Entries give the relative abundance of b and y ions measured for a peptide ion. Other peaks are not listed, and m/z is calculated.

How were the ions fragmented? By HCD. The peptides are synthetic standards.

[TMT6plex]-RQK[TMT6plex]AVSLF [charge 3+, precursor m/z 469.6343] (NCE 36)
166.086   77% = y1+, 193.639   6% = b1++, 257.669   3% = b2++, 279.170   14% = y2+, 386.271   9% = b1+
436.298   8% = b3++, 471.816   32% = b4++, 514.330   5% = b2+, 521.350   49% = b5++, 564.866   100% = b6++
621.408   13% = b7++, 1041.693   4% = b5+, 1128.725   3% = b6+

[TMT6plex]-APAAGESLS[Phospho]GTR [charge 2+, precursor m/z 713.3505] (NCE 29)
175.119   22% = y1+, 301.207   100% = b1+, 333.188   37% = y3+, 469.297   6% = b3+, 540.334   8% = b4+
597.356   3% = b5+, 700.303   3% = y6+, 726.398   16% = b6+, 813.430   7% = b7+, 926.514   4% = b8+
1125.494   7% = y11+

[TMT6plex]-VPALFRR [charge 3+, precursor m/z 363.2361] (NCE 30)
166.114   1% = y2++, 175.119   55% = y1+, 239.648   6% = y3++, 296.190   5% = y4++, 329.239   99% = b1+
331.220   3% = y2+, 331.708   2% = y5++, 380.235   100% = y6++, 426.291   6% = b2+, 457.295   9% = b6++
478.288   10% = y3+, 497.328   72% = b3+, 591.373   5% = y4+, 610.413   13% = b4+, 662.410   4% = y5+
757.481   3% = b5+, 759.462   11% = y6+

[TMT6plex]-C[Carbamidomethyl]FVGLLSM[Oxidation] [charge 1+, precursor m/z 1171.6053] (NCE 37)
166.053   2% = y1+, 253.085   6% = y2+, 390.201   11% = b1+, 537.269   13% = b2+, 636.338   9% = b3+
693.359   17% = b4+, 806.443   100% = b5+, 919.527   24% = b6+, 1006.559   8% = b7+

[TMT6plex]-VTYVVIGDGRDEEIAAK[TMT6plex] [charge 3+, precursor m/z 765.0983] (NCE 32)
329.239   17% = b1+, 376.276   17% = y1+, 430.286   8% = b2+, 447.313   8% = y2+, 518.350   17% = y3+
593.350   8% = b3+, 609.338   100% = y9++, 631.434   8% = y4+, 692.418   17% = b4+, 702.888   8% = b11++
791.486   17% = b5+, 801.438   8% = y13++, 831.930   8% = b13++, 904.570   8% = b6+, 932.504   8% = y15++
983.028   25% = y16++, 1076.619   25% = b8+

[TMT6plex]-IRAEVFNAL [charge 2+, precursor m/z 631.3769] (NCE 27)
132.102   3% = y1+, 203.139   10% = y2+, 317.182   4% = y3+, 343.254   1% = b1+, 350.221   6% = b4++
399.755   5% = b5++, 464.250   1% = y4+, 473.290   7% = b6++, 499.355   1% = b2+, 530.311   57% = b7++
565.830   100% = b8++, 699.435   2% = b4+, 798.503   3% = b5+, 945.572   5% = b6+, 1059.615   5% = b7+
1130.652   1% = b8+

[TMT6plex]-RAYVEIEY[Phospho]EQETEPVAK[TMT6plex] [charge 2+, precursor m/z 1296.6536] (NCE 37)
376.276   59% = y1+, 386.271   19% = b1+, 447.313   61% = y2+, 457.308   8% = b2+, 546.381   4% = y3+
620.372   10% = b3+, 643.434   100% = y4+, 667.323   2% = b8++, 719.440   9% = b4+, 731.844   2% = b9++
772.477   11% = y5+, 795.874   6% = b10++, 848.483   26% = b5+, 860.395   8% = b11++, 873.524   15% = y6+
961.567   6% = b6+, 975.440   6% = b13++, 1002.567   6% = y7+, 1090.609   14% = b7+, 1130.625   5% = y8+
1462.682   4% = b9+, 1719.783   4% = b11+, 1949.873   4% = b13+

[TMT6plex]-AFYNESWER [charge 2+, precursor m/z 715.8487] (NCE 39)
175.119   100% = y1+, 301.207   57% = b1+, 304.162   8% = y2+, 448.276   39% = b2+, 490.241   6% = y3+
577.273   39% = y4+, 611.339   23% = b3+, 706.315   5% = y5+, 725.382   28% = b4+, 820.358   8% = y6+
854.425   33% = b5+, 941.457   31% = b6+, 983.422   13% = y7+, 1127.536   8% = b7+, 1130.490   18% = y8+
1256.578   11% = b8+

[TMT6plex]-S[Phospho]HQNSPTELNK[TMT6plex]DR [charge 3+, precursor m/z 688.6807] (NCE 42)
175.119   100% = y1+, 290.146   7% = y2+, 397.169   11% = b1+, 437.769   26% = y5++, 601.341   24% = y8++
644.857   9% = y9++, 701.878   18% = y10++, 761.447   7% = y4+, 765.907   19% = y11++, 834.437   7% = y12++
874.531   13% = y5+, 887.948   8% = b11++, 1003.573   8% = y6+, 1104.621   5% = y7+, 1201.674   16% = y8+
1288.706   7% = y9+

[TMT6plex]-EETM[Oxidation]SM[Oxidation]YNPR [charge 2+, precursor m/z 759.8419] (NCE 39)
175.119   26% = y1+, 272.172   85% = y2+, 359.213   100% = b1+, 386.215   18% = y3+, 488.255   68% = b2+
549.278   26% = y4+, 589.303   40% = b3+, 736.339   16% = b4+, 783.345   4% = y6+, 823.370   15% = b5+
970.406   4% = b6+

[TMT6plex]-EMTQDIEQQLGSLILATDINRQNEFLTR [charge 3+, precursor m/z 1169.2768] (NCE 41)
175.119   36% = y1+, 276.167   5% = y2+, 359.213   53% = b1+, 389.251   4% = y3+, 490.253   27% = b2+
532.286   2% = y8++, 536.319   21% = y4+, 589.307   3% = y9++, 591.301   21% = b3+, 645.849   37% = y10++
665.362   6% = y5+, 703.363   3% = y11++, 719.360   12% = b4+, 779.405   5% = y6+, 834.386   100% = b5+
845.947   2% = y14++, 907.463   8% = y7+, 947.471   33% = b6+, 1002.547   3% = y17++, 1031.058   5% = y18++
1076.513   29% = b7+, 1087.600   4% = y19++, 1204.572   9% = b8+, 1215.659   3% = y21++, 1280.180   2% = y22++
1290.691   3% = y10+, 1332.630   5% = b9+, 1336.722   5% = y23++